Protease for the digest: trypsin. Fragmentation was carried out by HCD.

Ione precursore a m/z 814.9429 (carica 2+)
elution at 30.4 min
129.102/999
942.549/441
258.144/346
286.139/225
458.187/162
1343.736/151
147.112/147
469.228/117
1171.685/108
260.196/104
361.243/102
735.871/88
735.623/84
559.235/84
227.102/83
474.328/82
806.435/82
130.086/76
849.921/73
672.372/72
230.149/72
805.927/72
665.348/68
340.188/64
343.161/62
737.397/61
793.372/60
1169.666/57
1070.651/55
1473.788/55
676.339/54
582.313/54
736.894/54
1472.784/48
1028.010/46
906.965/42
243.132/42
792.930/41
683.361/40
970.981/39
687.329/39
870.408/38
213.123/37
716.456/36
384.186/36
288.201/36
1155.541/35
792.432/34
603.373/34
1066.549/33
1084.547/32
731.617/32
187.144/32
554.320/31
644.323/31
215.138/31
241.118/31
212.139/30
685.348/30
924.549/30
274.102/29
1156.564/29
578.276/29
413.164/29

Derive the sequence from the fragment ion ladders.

The precursor sits at m/z 814.9429 with charge 2+, so the neutral mass is 1627.871 Da.

y-ion ladder, read starting at the C-terminus, from H2O plus a proton (19.018):
y1 147.112: +128.094 = K
y2 260.196: +113.084 = L/I
y3 361.243: +101.047 = T
y4 474.328: +113.085 = L/I
y5 603.373: +129.045 = E
y6 716.456: +113.083 = L/I
y8 942.549: +226.093 = a gap, perhaps E + P
y9 1070.651: +128.102 = K
y10 1171.685: +101.034 = T
y12 1343.736: +172.051 = a gap, perhaps D + G
y13 1472.784: +129.048 = E
Gap between the last y ion and the whole peptide (MH+): 156.09 = V with the terminal +57.02

b ladder (N-terminus first), start = proton (1.007):
b2 286.139: +285.132 = a gap, perhaps E + R, or V + W
b3 343.161: +57.022 = G
b4 458.187: +115.026 = D
b5 559.235: +101.048 = T
b6 687.329: +128.094 = K
b 1155.541: +468.212 = residues left unassigned

Reading, N- to C-terminus: [+57.0215]-VEGDTK<gap 226.093>LELTLK (unresolved stretches are given as masses). L is written for L/I.

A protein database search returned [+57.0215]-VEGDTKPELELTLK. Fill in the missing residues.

- PE: calculated 226.095, observed 226.093
Total: 1627.867 Da calculated, 1627.871 Da from the precursor.

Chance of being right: 85%
Ions assigned: [(129.102, "a1"), (942.549, "y8"), (258.144, "a2"), (286.139, "b2"), (458.187, "b4"), (1343.736, "y12"), (147.112, "y1"), (469.228, "int PELE"), (1171.685, "y10"), (260.196, "y2"), (361.243, "y3"), (559.235, "b5"), (227.102, "int PE"), (474.328, "y4"), (806.435, "p-H2O^2+ M+1"), (130.086, "y1-NH3"), (672.372, "y12^2+"), (230.149, "int TK"), (805.927, "p-H2O^2+"), (340.188, "int PEL"), (343.161, "b3"), (737.397, "y13^2+ M+1"), (1070.651, "y9"), (1473.788, "y13 M+1"), (676.339, "b12-H2O^2+"), (582.313, "int PELEL"), (736.894, "y13^2+"), (1472.784, "y13"), (243.132, "int EL"), (683.361, "int PELELT"), (687.329, "b6"), (716.456, "y6"), (1155.541, "b10"), (603.373, "y5"), (187.144, "int LT-CO"), (215.138, "int LT"), (212.139, "int TK-H2O"), (685.348, "b12^2+"), (274.102, "int GDT"), (578.276, "b10^2+")]